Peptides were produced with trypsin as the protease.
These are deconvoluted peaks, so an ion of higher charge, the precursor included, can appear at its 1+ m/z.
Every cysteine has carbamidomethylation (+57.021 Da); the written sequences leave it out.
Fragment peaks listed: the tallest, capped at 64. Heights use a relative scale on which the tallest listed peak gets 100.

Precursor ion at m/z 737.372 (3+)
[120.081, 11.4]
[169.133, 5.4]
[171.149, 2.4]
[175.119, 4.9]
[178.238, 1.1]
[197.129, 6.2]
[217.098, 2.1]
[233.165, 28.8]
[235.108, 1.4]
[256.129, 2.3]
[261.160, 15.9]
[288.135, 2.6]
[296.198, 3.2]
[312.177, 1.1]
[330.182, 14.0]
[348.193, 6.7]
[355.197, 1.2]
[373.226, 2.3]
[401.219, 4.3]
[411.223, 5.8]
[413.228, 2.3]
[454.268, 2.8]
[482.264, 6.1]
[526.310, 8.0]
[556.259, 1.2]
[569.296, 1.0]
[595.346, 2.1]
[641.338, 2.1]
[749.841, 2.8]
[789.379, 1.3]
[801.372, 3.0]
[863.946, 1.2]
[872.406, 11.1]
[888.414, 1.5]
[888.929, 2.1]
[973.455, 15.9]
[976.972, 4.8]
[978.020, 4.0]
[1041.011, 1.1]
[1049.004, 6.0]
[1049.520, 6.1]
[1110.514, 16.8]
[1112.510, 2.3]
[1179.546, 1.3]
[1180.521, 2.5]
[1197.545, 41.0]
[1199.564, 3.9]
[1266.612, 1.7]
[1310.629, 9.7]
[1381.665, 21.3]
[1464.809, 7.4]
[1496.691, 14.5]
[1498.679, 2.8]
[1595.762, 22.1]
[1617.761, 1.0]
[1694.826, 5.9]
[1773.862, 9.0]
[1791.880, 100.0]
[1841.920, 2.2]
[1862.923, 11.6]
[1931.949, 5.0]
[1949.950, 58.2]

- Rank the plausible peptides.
  1. IFSAPVVDAISHTACDITHR	99%

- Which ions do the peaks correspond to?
  120.081 imm(F), 169.133 internal-PV-CO, 175.119 y1, 197.129 internal-PV, 217.098 internal-FS-H2O, 233.165 a2, 235.108 internal-FS, 256.129 internal-SAP, 261.160 b2, 296.198 internal-PVV, 312.177 y2, 330.182 b3-H2O, 348.193 b3, 355.197 internal-SAPV, 401.219 b4-H2O, 411.223 internal-PVVD, 413.228 y3, 482.264 internal-PVVDA, 526.310 y4, 595.346 internal-PVVDAI, 641.338 y5, 789.379 y14-H2O^2+, 801.372 y6, 872.406 y7, 973.455 y8, 1049.004 y19^2+, 1110.514 y9, 1179.546 y10-H2O, 1180.521 y10-NH3, 1197.545 y10, 1310.629 y11, 1381.665 y12, 1496.691 y13, 1595.762 y14, 1694.826 y15, 1773.862 y16-H2O, 1791.880 y16, 1862.923 y17, 1931.949 y18-H2O, 1949.950 y18

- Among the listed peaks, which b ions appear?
  b2 and b3.

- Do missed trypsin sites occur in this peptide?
  None.

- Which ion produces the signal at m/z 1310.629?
  Assignment for m/z 1310.629: y11, i.e. the last 11 residues (ISHTACDITHR), charge 1+.

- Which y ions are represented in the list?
  y1, y2, y3, y4, y5, y6, y7, y8, y9, y10, y11, y12, y13, y14, y15, y16, y17, y18 and y19.